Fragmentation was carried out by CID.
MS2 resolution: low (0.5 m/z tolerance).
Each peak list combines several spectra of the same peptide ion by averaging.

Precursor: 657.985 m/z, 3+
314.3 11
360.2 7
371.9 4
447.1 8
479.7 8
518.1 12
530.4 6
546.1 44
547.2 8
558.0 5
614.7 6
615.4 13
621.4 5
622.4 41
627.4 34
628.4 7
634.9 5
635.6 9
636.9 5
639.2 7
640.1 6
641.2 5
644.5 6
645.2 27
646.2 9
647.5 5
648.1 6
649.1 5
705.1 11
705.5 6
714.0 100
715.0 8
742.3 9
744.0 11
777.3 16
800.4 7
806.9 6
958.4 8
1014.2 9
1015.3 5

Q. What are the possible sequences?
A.
1. Q[Gln->pyro-Glu]DYGVVVNGVSEDPGLANR [confident]

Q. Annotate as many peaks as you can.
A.
ion	m/z
y6²⁺	314.3
y3	360.2
b4	447.1
y9²⁺	479.7
a5	518.1
b5	546.1
b5 M+1	547.2
y11²⁺	558.0
y12²⁺	614.7
y6	627.4
y6 M+1	628.4
b6	645.2
b6 M+1	646.2
y14²⁺	714.0
y7	742.3
b16²⁺	806.9
y9	958.4